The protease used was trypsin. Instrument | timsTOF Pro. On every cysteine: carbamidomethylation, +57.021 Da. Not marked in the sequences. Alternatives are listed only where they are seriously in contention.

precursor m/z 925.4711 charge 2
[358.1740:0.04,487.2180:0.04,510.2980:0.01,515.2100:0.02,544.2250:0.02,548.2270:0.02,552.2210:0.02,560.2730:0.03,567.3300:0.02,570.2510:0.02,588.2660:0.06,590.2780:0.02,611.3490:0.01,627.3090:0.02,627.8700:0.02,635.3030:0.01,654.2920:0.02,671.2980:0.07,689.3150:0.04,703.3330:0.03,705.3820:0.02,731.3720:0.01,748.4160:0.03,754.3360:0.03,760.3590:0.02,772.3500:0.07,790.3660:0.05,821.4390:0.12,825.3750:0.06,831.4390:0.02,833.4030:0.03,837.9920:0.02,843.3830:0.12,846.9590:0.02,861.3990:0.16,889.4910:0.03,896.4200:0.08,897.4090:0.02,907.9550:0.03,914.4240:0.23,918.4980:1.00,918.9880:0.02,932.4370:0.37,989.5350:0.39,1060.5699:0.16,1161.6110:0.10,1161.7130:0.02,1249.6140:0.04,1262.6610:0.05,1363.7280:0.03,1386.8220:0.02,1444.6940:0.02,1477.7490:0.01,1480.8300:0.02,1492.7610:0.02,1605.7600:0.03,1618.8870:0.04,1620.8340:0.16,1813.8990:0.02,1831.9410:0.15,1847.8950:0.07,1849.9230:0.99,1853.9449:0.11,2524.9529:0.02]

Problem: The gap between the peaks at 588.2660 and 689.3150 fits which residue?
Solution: They sit 101.0490 apart, and that matches threonine (T) (residue mass 101.0477).

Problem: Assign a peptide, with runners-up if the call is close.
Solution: TQQETTTAAPPVDYSLK, probability 0.99

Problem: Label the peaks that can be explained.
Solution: 358.17: b3, 487.22: b4, 510.30: y4, 560.27: a5, 570.25: b5-H2O, 588.27: b5, 671.30: b6-H2O, 689.32: b6, 772.35: b7-H2O, 790.37: b7, 821.44: y7, 833.40: a8, 843.38: b8-H2O, 861.40: b8, 914.42: b9-H2O, 918.50: y8, 932.44: b9, 989.54: y9, 1060.57: y10, 1161.61: y11, 1262.66: y12, 1363.73: y13, 1492.76: y14, 1620.83: y15, 1849.92: precursor

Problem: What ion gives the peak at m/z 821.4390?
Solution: m/z 821.4390 is due to y7, that is, the last 7 residues (PVDYSLK), charge 1+.

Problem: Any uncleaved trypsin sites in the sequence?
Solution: Missed sites: 0.